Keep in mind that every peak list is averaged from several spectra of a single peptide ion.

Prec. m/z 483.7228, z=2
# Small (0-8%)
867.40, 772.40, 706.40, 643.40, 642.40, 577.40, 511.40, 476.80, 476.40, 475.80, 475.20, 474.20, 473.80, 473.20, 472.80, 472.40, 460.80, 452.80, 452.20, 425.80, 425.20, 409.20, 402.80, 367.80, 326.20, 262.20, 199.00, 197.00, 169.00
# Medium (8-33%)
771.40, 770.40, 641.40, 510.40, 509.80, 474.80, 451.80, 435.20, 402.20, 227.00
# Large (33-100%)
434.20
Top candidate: VPEMTM(ox)SR 95%
Modifications: oxidation on M6 | Theoretical neutral mass: 965.4310 Da | Bond coverage: 6 of 7 | Residues the ladder does not order: S7-R8
Fragment annotation: 197.00 is b2; 262.20 is y2; 326.20 is b3; 409.20 is y3; 434.20 is y7^2+; 474.80 is p-18^2+; 510.40 is y4; 511.40 is y4 isotope; 641.40 is y5; 642.40 is y5 isotope; 770.40 is y6; 771.40 is y6 isotope; 867.40 is y7

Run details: The material is from Danio rerio. Fragmentation by CID. The fragment scans are low resolution (about ±0.5 m/z).